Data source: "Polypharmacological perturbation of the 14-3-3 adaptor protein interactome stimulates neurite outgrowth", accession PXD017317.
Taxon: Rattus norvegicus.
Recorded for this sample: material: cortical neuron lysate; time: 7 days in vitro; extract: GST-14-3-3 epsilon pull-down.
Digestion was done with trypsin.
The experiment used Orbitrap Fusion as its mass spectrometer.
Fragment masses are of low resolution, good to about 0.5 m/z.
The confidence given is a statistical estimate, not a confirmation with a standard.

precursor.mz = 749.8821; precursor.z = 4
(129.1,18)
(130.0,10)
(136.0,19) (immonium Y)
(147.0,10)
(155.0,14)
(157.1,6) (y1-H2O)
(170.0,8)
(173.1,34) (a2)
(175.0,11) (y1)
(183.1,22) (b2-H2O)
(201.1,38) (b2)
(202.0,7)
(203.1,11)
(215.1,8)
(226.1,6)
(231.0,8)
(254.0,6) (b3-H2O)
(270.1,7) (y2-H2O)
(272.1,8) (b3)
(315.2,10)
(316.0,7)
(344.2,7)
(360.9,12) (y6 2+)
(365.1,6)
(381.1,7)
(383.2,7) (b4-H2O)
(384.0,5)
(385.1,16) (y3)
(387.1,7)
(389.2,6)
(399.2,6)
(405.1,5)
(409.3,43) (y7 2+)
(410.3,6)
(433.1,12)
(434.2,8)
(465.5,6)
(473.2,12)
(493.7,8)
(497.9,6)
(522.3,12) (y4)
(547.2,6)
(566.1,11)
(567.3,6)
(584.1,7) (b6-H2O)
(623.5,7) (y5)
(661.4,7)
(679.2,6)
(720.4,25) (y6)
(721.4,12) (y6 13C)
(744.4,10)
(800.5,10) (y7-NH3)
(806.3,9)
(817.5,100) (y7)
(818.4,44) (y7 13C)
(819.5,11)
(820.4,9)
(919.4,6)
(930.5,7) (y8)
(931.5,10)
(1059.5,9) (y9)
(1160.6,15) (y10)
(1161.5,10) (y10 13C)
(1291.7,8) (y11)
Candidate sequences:
- EAAENSLVAYKAASDIAMTELPPTHPIR via the M+1 peak, probability 55%
- EAAEN[Deamidated]SLVAYKAASDIAMTELPPTHPIR, probability 20%
- none of these, probability 25%